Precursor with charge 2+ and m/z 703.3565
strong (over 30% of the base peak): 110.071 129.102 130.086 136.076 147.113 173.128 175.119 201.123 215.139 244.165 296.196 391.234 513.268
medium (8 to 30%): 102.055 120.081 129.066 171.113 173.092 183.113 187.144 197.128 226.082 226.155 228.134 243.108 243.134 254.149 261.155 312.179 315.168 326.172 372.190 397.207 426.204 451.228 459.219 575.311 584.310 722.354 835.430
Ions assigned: 129.102 -> y1-H2O | 130.086 -> y1-NH3 | 147.113 -> y1 | 173.128 -> a2 | 183.113 -> b2-H2O | 201.123 -> b2 | 261.155 -> y2 | 315.168 -> b3 | 372.190 -> y3-NH3 | 426.204 -> b4-NH3 | 575.311 -> y5 | 722.354 -> y6 | 835.430 -> y7
Sequence: SLNQQLM[Oxidation]SVQNK (0.99)
Mods: oxidation on M7
Monoisotopic mass: 1404.7031 Da
Precursor error: -3.3 ppm
Explained intensity: 41%
Protein's organism: Schistosoma mansoni
Residues whose order the peaks leave open: S1-L2, S8-Q10

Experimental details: Sample origin: Schistosoma mansoni. Enzyme: trypsin.